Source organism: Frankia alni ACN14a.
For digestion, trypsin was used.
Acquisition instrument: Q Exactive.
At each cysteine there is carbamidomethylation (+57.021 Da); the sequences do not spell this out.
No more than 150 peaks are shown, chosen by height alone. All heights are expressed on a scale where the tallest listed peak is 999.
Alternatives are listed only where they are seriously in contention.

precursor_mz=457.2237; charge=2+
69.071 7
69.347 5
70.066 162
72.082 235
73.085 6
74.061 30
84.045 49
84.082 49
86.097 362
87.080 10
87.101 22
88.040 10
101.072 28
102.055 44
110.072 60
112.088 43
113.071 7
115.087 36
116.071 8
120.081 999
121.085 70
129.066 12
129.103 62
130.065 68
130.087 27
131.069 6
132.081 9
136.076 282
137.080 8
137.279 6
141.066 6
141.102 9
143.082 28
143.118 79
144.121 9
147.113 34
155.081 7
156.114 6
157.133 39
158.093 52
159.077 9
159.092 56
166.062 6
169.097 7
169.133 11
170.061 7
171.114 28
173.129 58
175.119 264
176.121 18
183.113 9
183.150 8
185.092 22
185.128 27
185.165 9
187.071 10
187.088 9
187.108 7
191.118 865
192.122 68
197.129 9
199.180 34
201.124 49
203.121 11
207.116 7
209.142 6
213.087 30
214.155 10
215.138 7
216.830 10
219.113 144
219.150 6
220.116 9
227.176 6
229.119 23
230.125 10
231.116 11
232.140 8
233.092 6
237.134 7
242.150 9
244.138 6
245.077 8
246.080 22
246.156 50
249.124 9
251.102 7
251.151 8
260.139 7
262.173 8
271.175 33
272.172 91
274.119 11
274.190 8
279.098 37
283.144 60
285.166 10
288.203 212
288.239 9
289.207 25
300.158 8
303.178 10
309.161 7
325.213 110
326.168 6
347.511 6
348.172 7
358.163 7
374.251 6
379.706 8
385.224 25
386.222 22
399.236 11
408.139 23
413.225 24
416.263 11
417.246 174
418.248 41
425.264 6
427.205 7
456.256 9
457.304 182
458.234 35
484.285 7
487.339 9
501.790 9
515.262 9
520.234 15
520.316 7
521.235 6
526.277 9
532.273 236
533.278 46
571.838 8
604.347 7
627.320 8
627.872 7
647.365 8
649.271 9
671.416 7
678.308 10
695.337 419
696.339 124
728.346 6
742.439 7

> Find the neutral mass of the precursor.
Computed: 912.433 Da. Method: (m/z − 1.00728) × 2.

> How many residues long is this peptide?
7 residues.

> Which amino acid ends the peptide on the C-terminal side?
Arginine, R.

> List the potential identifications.
1) AFYDELR (confidence 99%)

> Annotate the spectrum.
y1 175.119 | y2 288.203 | y3 417.246 | y4 532.273 | y5 695.337 | y5^2 348.172 | b2 219.113 | y1-17 158.093 | y2-17 271.175 | y3-18 399.236 | y5-17 678.308 | a2 191.118 | internal DE 245.077 | internal YD-28 251.102 | internal YD 279.098 | internal DEL 358.163 | internal YDE 408.139 | immonium E-18 84.045 | immonium L/I 86.097 | immonium D 88.040 | immonium E 102.055 | immonium R-17 112.088 | immonium F 120.081 | immonium Y 136.076 | immonium L/I+i 87.101 | immonium F+i 121.085 | immonium Y+i 137.080 | y1+i 176.121 | a2+i 192.122 | b2+i 220.116 | y2+i 289.207 | y3+i 418.248 | y4+i 533.278 | y5+i 696.339

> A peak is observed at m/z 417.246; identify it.
The identity of the m/z 417.246 peak is y3: the last 3 residues (ELR), charge 1+.

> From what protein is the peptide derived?
dTDP-4-dehydrorhamnose 3,5-epimerase (dTDP-4-keto-6-deoxyglucose 3,5-epimerase) (dTDP-L-rhamnose synthetase) (rfbC, Q0RD59), residues 192 to 198.